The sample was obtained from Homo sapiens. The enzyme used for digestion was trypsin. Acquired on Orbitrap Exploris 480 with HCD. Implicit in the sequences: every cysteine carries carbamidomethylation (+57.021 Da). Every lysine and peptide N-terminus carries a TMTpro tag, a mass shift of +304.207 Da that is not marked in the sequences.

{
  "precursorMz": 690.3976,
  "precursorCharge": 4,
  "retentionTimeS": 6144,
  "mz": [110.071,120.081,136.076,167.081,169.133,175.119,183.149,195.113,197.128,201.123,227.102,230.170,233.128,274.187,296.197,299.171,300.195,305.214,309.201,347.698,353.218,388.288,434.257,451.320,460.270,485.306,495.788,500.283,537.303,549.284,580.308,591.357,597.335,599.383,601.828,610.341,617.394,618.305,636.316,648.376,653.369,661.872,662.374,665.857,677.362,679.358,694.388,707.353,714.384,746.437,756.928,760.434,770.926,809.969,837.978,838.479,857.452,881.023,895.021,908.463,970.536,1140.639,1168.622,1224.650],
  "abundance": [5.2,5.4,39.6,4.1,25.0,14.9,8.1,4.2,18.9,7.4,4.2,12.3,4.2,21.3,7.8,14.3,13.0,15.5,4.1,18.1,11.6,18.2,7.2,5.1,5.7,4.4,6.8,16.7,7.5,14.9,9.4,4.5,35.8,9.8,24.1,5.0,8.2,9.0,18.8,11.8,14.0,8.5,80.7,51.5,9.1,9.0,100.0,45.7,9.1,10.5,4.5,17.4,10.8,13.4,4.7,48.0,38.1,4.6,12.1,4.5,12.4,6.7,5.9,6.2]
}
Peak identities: 694.388 -> y6; 662.374 -> b7^2+; 838.479 -> b11^2+; 707.353 -> b4; 136.076 -> imm(Y); 857.452 -> y7; 597.335 -> y5; 169.133 -> PV-CO internal; 274.187 -> y2; 197.128 -> PV internal; 636.316 -> b3; 347.698 -> y6^2+; 760.434 -> b9^2+; 500.283 -> y4; 305.214 -> whole tag; 175.119 -> y1; 549.284 -> b2; 299.171 -> y5^2+; 653.369 -> b7-H2O^2+; 809.969 -> b10^2+; 970.536 -> y8; 895.021 -> b12^2+; 353.218 -> PVVG internal; 599.383 -> PSK-H2O internal; 580.308 -> y5-NH3; 677.362 -> y6-NH3; 618.305 -> b3-H2O; 679.358 -> a4; 617.394 -> PSK internal; 296.197 -> PVV internal; 434.257 -> b1; 1140.639 -> y10; 195.113 -> PP internal; 227.102 -> PE internal
Putative IDs:
1. EDSAPSKPVVGIIYPPPEVR (confidence 99%)
Chemical formula: C114[13C]14H206N26[15N]4O36; Theoretical neutral mass: 2757.5562 Da; Intensity explained: 72%; Bond coverage: 15 of 19; Taxon: Homo sapiens; Neutral mass: 2757.561 Da